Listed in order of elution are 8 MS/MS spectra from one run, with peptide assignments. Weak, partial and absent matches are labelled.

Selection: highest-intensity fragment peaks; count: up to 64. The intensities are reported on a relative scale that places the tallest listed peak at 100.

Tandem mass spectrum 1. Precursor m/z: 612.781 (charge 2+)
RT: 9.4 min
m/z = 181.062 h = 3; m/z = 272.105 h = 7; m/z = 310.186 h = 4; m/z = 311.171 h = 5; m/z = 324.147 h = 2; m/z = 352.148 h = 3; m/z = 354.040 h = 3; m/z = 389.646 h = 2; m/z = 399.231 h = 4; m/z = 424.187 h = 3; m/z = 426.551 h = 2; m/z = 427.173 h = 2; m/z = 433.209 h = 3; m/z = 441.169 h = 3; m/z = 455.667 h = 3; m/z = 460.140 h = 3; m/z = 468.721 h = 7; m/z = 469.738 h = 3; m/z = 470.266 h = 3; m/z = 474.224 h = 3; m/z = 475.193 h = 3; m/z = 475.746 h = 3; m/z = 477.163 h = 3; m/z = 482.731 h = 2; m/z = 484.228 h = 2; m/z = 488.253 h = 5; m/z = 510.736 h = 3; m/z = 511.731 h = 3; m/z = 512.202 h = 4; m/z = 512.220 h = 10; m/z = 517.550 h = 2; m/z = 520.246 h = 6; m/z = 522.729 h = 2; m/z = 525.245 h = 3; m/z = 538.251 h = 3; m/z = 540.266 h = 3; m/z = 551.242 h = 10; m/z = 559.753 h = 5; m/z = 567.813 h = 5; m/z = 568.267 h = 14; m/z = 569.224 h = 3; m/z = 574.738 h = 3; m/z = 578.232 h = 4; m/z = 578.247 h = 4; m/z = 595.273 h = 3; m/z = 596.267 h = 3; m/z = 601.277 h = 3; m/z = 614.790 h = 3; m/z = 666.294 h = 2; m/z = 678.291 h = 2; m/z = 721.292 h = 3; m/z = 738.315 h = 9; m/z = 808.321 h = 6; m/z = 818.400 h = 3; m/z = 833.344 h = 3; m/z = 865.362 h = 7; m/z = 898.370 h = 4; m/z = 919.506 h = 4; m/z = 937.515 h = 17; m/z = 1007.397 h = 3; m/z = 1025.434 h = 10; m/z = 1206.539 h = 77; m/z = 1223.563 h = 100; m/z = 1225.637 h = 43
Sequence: KAQAEGQQVGNA + an aluminium ion in place of three protons (+23.958 Da) (site open) [40%]
Ions assigned: 310.186 is b3-H2O, 311.171 is b3-NH3, 399.231 is b4, 424.187 is b8-H2O^2+, 474.224 is b9-NH3^2+, 482.731 is b9^2+, 488.253 is y5, 559.753 is b11-NH3^2+, 568.267 is b11^2+, 808.321 is y8-H2O, 1025.434 is y10

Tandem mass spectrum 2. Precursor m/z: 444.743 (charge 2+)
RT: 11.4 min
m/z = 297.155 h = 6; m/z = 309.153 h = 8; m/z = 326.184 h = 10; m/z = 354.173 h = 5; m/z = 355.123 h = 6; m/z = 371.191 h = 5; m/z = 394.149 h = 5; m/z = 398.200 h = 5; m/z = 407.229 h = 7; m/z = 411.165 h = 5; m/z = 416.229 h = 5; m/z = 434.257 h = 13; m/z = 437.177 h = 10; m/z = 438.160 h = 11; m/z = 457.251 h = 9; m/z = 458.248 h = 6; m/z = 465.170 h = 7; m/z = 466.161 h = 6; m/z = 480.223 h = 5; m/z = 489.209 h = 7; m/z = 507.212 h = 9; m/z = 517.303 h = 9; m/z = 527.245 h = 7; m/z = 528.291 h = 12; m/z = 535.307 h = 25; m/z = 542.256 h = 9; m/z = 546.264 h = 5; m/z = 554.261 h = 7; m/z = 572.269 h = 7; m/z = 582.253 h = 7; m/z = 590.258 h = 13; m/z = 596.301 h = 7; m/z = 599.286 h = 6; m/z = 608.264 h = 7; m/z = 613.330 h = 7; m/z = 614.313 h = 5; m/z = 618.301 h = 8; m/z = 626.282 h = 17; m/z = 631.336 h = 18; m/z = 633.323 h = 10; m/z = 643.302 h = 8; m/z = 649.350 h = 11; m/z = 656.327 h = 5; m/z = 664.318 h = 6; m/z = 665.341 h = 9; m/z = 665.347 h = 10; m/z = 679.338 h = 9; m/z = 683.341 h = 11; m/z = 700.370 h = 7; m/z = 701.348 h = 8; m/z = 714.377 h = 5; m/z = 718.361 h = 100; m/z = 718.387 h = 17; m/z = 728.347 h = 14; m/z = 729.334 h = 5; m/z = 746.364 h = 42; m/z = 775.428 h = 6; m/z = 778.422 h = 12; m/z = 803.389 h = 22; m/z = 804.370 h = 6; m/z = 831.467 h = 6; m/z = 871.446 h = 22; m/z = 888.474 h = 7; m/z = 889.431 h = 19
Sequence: GLS[-18.0106]NTSTVK [50%]; GLSNT[-18.0106]STVK [30%]
These differ only in where the modification sits.
Ions assigned under the best match: 297.155 is internal-LS[-18.0106]N, 326.184 is a4, 354.173 is b4, 398.200 is internal-LS[-18.0106]NT, 407.229 is y8-H2O^2+, 416.229 is y8^2+, 434.257 is y4, 517.303 is y5-H2O, 535.307 is y5, 542.256 is b6, 626.282 is b7-NH3, 631.336 is y6-H2O, 643.302 is b7, 649.350 is y6, 700.370 is y7-H2O, 701.348 is y7-NH3, 718.361 is y7, 831.467 is y8, 888.474 is precursor

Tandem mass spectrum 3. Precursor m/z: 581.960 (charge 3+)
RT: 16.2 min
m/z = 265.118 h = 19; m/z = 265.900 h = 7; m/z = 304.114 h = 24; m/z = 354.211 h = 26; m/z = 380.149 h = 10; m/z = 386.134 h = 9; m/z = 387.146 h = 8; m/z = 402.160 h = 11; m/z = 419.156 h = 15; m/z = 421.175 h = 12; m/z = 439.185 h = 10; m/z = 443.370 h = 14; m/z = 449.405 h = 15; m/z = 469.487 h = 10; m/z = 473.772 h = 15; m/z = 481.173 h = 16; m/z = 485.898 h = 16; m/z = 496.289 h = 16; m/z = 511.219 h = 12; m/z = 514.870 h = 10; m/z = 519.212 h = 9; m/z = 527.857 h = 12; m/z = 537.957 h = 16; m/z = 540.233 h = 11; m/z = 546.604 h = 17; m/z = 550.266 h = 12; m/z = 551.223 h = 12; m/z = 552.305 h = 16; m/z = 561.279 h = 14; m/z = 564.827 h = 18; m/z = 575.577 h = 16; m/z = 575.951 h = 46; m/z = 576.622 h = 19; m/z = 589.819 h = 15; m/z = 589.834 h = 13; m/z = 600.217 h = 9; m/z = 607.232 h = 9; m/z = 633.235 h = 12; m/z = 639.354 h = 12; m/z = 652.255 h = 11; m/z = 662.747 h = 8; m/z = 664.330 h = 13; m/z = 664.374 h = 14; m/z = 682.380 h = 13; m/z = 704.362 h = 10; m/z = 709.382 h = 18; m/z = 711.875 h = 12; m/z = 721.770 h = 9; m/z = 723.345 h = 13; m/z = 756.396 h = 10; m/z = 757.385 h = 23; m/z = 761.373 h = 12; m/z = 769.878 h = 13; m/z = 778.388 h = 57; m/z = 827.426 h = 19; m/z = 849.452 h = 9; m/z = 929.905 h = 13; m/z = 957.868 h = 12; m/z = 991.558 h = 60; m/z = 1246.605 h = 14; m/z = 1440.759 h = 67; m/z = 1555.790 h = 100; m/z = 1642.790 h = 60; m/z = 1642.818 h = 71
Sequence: TSDYTGQPK[+57.0215]AVQTYK [40%]
Ions assigned: 265.118 is internal-YT, 304.114 is b3, 380.149 is internal-DYT, 496.289 is y8^2+, 575.951 is precursor-H2O^3+, 607.232 is b6-H2O, 639.354 is y11^2+, 709.382 is y6, 711.875 is y12-H2O^2+, 769.878 is y13-NH3^2+, 778.388 is y13^2+, 991.558 is y8, 1440.759 is y12, 1555.790 is y13, 1642.818 is y14

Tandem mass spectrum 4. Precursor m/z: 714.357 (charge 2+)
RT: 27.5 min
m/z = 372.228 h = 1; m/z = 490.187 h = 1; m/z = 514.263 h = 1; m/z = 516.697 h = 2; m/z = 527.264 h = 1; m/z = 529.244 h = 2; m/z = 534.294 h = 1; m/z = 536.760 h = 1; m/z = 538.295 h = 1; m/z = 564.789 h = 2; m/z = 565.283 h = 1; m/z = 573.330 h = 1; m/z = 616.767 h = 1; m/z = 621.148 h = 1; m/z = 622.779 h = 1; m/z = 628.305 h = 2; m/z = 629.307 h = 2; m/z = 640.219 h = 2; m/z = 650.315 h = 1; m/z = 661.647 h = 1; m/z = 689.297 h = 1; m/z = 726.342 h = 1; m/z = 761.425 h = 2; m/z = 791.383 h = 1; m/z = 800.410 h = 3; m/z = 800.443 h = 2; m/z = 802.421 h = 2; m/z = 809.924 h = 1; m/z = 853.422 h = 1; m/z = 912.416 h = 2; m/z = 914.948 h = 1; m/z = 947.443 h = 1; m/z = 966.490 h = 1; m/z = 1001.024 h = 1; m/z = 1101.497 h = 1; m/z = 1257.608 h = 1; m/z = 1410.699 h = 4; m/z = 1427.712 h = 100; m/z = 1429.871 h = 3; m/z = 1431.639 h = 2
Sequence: AVEGRDPQIGEEK [75%]
Ions assigned: 527.264 is y9-H2O^2+, 564.789 is y10^2+, 628.305 is b6, 629.307 is y11^2+, 800.410 is y7, 853.422 is b8, 966.490 is b9, 1257.608 is y11, 1427.712 is precursor

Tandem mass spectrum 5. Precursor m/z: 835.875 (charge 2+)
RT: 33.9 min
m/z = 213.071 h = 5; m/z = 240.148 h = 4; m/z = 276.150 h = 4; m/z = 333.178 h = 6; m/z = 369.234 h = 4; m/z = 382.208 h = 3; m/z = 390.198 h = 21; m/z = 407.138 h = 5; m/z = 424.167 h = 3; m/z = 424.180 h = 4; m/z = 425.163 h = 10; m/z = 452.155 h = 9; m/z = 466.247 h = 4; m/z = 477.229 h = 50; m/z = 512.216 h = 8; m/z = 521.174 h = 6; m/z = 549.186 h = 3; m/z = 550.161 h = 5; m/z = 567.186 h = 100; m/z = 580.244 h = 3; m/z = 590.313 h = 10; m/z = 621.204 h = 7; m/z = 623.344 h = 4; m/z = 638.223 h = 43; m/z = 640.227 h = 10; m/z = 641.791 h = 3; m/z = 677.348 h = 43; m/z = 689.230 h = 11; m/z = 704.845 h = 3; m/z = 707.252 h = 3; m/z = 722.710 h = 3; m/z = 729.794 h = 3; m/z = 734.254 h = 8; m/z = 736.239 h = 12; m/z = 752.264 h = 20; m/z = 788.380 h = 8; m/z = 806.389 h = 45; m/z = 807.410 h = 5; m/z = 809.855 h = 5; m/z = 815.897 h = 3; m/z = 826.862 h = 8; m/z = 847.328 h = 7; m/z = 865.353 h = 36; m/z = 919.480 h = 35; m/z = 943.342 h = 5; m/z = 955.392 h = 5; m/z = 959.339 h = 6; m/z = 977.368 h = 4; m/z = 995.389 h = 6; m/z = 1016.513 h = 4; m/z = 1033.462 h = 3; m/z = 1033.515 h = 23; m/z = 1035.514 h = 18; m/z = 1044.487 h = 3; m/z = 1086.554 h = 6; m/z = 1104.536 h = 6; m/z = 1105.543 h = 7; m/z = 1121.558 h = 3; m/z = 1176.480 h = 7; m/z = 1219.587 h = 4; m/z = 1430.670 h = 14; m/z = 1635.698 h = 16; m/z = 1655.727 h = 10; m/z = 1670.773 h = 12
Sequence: C[+57.0215]PPN[-17.0265]DANIESLSGGEK [35%]
Ions assigned: 333.178 is y3, 390.198 is y4, 424.167 is a4, 452.155 is b4, 477.229 is y5, 550.161 is b5-NH3, 567.186 is b5, 590.313 is y6, 621.204 is b6-NH3, 638.223 is b6, 677.348 is y7, 734.254 is b7-H2O, 752.264 is b7, 788.380 is y8-H2O, 806.389 is y8, 826.862 is precursor-H2O^2+, 847.328 is b8-H2O, 865.353 is b8, 919.480 is y9, 977.368 is b9-NH3, 1033.515 is y10, 1086.554 is y11-H2O, 1104.536 is y11, 1105.543 is y11 isotope, 1176.480 is b11-H2O, 1219.587 is y12

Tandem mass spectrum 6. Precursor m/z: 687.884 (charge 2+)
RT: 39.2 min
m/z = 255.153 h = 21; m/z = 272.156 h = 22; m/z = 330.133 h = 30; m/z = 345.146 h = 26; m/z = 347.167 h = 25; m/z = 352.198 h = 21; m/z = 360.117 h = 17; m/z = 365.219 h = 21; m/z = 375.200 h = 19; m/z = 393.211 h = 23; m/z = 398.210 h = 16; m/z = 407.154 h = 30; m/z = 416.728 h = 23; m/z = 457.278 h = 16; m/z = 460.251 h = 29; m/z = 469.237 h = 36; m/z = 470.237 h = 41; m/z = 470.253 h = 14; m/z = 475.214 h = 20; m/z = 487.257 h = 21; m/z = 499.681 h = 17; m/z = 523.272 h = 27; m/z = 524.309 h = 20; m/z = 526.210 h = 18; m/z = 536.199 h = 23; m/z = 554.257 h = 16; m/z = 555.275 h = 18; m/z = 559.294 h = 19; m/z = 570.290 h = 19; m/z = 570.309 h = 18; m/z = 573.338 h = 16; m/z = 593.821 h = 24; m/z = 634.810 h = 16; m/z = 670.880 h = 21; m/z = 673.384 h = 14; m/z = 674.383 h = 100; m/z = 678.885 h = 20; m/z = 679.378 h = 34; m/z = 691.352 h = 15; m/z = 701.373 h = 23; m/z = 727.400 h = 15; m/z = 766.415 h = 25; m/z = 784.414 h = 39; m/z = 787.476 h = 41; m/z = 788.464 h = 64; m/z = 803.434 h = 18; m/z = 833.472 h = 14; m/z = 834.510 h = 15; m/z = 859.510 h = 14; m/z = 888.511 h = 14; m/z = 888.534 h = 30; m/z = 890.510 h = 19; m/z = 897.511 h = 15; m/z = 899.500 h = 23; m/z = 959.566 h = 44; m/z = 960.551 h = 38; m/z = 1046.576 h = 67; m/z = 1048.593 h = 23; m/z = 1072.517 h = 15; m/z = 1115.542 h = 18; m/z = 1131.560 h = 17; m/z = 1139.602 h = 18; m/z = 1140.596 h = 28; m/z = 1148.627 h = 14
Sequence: GLGTSATLTLIN[+0.9840]GR [90%]
Ions assigned: 347.167 is y3, 398.210 is b5-H2O, 460.251 is y4, 469.237 is b6-H2O, 487.257 is b6, 570.290 is b7-H2O, 573.338 is y5, 593.821 is y12-H2O^2+, 673.384 is a8, 674.383 is y6, 678.885 is precursor-H2O^2+, 679.378 is precursor-NH3^2+, 701.373 is b8, 784.414 is b9-H2O, 787.476 is y7, 888.511 is y8, 897.511 is b10-H2O, 959.566 is y9, 1046.576 is y10

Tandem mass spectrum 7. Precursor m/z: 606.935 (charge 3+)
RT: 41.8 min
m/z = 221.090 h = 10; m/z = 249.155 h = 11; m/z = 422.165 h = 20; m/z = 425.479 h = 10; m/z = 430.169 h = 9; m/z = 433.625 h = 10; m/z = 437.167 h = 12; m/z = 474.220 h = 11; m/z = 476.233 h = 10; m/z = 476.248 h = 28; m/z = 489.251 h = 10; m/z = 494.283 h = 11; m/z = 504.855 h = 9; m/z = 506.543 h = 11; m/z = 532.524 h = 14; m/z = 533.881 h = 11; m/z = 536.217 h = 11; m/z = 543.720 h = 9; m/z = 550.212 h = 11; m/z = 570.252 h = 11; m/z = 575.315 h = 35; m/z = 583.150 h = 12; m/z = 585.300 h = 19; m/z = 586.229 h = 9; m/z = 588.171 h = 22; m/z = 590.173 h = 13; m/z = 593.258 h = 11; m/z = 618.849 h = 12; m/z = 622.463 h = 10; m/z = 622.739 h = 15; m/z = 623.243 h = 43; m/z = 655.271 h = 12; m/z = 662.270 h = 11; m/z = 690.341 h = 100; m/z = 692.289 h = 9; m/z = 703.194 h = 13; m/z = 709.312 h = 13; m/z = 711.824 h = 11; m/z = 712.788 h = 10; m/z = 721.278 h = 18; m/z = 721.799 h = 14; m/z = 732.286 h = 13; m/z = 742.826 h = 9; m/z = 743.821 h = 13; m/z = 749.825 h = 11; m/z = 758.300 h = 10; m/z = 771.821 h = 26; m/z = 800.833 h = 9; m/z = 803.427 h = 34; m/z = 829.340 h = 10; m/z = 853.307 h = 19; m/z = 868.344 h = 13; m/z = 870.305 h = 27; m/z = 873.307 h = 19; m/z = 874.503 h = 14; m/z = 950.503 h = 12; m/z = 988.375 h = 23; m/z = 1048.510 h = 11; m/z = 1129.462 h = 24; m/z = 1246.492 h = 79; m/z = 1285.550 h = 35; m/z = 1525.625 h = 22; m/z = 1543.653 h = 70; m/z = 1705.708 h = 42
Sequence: LYGAEPANFLDVGGGASK + an iron(III) ion in place of three protons (+52.911 Da) (site open) [40%]
Ions assigned: 476.248 is y6, 575.315 is y7, 690.341 is y8, 771.821 is y16^2+, 803.427 is y9, 950.503 is y10, 1129.462 is b10, 1525.625 is y16-NH3, 1705.708 is y17

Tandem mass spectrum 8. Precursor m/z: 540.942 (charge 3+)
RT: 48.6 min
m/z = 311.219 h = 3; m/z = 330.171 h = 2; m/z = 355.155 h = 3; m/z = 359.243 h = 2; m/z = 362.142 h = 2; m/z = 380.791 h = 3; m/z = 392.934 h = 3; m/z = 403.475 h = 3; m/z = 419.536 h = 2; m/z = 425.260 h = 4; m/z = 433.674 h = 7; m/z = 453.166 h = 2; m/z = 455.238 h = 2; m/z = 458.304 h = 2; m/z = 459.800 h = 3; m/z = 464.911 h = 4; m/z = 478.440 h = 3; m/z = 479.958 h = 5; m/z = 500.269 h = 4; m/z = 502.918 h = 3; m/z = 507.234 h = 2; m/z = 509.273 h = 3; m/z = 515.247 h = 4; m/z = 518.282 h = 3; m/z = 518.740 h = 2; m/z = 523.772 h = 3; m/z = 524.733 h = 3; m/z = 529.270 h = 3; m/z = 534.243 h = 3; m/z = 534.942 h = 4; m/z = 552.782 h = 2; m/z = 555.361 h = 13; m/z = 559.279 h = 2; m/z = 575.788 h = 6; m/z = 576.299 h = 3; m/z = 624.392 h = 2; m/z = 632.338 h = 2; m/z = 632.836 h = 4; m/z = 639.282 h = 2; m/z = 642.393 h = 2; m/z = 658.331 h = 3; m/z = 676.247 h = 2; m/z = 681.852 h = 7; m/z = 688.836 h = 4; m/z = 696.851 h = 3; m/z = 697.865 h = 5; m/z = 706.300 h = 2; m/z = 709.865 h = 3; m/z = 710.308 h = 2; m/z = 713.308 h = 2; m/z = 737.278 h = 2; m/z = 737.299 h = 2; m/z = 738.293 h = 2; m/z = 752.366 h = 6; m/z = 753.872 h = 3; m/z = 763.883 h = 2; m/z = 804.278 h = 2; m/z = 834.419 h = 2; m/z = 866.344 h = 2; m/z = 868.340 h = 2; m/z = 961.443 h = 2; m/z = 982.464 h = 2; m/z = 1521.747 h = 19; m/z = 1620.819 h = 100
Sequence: VEELDLELSPVLAR plus a calcium ion in place of two protons (+37.947 Da), site not determined [90%]
Ions assigned: 330.171 is a3, 359.243 is y3, 458.304 is y4, 509.273 is y9-H2O^2+, 518.282 is y9^2+, 534.942 is precursor-H2O^3+, 555.361 is y5, 575.788 is y10^2+, 624.392 is y6-H2O, 632.338 is y11^2+, 642.393 is y6, 696.851 is y12^2+, 752.366 is y13-H2O^2+, 866.344 is b7, 1521.747 is y13, 1620.819 is precursor

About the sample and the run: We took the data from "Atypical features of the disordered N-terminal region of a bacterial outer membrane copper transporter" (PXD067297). The sample under study is from Caulobacter vibrioides NA1000. Recorded for this sample: strain: NA1000; medium: PYE. Proteolysis: trypsin. Data acquired on timsTOF Pro.